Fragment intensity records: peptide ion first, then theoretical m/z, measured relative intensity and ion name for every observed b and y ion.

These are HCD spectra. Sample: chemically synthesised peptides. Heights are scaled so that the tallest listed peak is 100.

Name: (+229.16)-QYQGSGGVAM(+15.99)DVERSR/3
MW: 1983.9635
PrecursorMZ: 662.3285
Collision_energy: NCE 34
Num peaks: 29
175.119 16 y1
209.630 45 y3²⁺
262.151 8 y2
274.151 2 y4²⁺
323.685 100 y5²⁺
358.229 22 b1
381.199 8 y6²⁺
418.252 3 y3
490.235 5 y8²⁺
521.292 10 b2
539.769 3 y9²⁺
547.295 2 y4
568.280 2 y10²⁺
596.791 2 y11²⁺
646.363 6 y5
649.351 15 b3
668.817 5 y13²⁺
706.372 5 b4
732.847 3 y14²⁺
761.390 4 y6
793.404 6 b5
814.378 10 y15²⁺
850.426 5 b6
862.417 3 b14²⁺
905.933 5 b15²⁺
907.447 27 b7
1006.516 9 b8
1077.553 3 b9
1339.615 4 b11

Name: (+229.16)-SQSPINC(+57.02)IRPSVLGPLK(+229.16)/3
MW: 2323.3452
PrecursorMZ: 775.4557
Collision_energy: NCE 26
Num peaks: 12
317.202 33 b1
376.276 67 y1
445.261 33 b2
532.293 67 b3
643.348 100 b9²⁺
643.434 33 y4
841.466 33 b13²⁺
897.037 67 y14²⁺
940.553 67 y15²⁺
975.046 33 b16²⁺
1004.582 33 y16²⁺
1039.671 67 y8

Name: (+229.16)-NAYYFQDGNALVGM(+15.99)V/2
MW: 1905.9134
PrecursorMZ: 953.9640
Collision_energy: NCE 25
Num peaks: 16
265.122 38 y2
322.143 100 y3
415.250 8 b2
421.212 58 y4
534.296 25 y5
578.314 21 b3
741.377 38 b4
888.445 29 b5
1016.504 29 b6
1131.531 29 b7
1188.552 8 b8
1302.595 29 b9
1373.632 58 b10
1486.716 67 b11
1585.785 58 b12
1642.806 8 b13

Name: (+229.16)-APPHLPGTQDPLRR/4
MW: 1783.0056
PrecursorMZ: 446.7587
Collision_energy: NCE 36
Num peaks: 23
175.119 38 y1
271.182 62 y4²⁺
301.207 100 b1
316.690 40 b4²⁺
331.220 1 y2
347.193 4 y9³⁺
373.232 3 b5²⁺
398.260 64 b2
443.249 4 y7²⁺
444.304 2 y3
471.759 13 y8²⁺
495.313 15 b3
520.286 78 y9²⁺
541.357 36 y4
576.828 7 y10²⁺
622.335 1 b10²⁺
632.372 22 b4
645.357 1 y11²⁺
656.384 2 y5
745.456 3 b5
885.490 1 y7
942.512 2 y8
1039.564 1 y9

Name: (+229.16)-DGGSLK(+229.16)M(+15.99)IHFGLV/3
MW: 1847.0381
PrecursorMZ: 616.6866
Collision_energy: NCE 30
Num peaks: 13
231.170 4 y2
345.197 3 b1
435.260 5 y4
508.811 10 b6²⁺
546.272 1 b4
572.319 8 y5
582.328 17 b7²⁺
595.352 100 y8²⁺
638.870 30 b8²⁺
685.403 2 y6
707.400 23 b9²⁺
752.431 2 y12²⁺
809.445 2 b11²⁺

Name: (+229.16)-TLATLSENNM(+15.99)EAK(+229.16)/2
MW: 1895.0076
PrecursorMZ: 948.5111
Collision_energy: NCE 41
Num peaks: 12
331.218 100 b1
376.276 61 y1
444.302 77 b2
447.313 54 y2
515.339 92 b3
576.355 22 y3
616.387 73 b4
729.471 32 b5
816.503 23 b6
945.545 14 b7
1059.588 14 b8
1173.631 9 b9

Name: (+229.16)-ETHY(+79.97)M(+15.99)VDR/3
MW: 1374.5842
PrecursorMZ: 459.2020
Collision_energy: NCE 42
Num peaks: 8
175.119 100 y1
290.146 18 y2
299.163 44 b3²⁺
359.213 55 b1
389.214 22 y3
420.678 31 b4²⁺
460.260 87 b2
597.319 29 b3

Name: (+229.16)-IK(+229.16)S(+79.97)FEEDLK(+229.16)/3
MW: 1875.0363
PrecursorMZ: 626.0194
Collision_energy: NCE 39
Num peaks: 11
343.254 31 b1
350.760 32 b2²⁺
376.276 60 y1
489.360 100 y2
572.314 5 b5²⁺
604.387 27 y3
694.349 5 b7²⁺
700.512 4 b2
733.429 24 y4
862.472 12 y5
1009.540 11 y6

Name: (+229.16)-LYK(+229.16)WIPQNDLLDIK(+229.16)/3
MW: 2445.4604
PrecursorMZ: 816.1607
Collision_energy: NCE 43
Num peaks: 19
343.254 28 b1
376.276 58 y1
432.291 71 b3²⁺
489.360 84 y2
506.318 18 b2
525.331 100 b4²⁺
581.873 49 b5²⁺
604.387 36 y3
694.429 4 b7²⁺
717.471 22 y4
808.964 11 b9²⁺
830.555 13 y5
863.576 27 b3
945.582 4 y6
1049.655 15 b4
1059.625 4 y7
1162.739 8 b5
1187.683 2 y8
1284.736 9 y9

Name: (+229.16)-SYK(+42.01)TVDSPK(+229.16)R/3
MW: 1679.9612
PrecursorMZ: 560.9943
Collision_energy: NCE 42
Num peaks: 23
175.119 21 y1
315.218 5 y3²⁺
317.202 13 b1
325.689 3 b3²⁺
358.734 100 y4²⁺
376.213 4 b4²⁺
416.248 2 y5²⁺
465.782 2 y6²⁺
480.266 9 b2
601.359 3 y8²⁺
629.430 2 y3
650.371 15 b3
682.890 4 y9²⁺
716.462 7 y4
751.419 10 b4
753.932 4 b9²⁺
831.489 3 y5
850.487 2 b5
930.557 2 y6
965.514 15 b6
1031.605 3 y7
1052.546 2 b7
1201.710 1 y8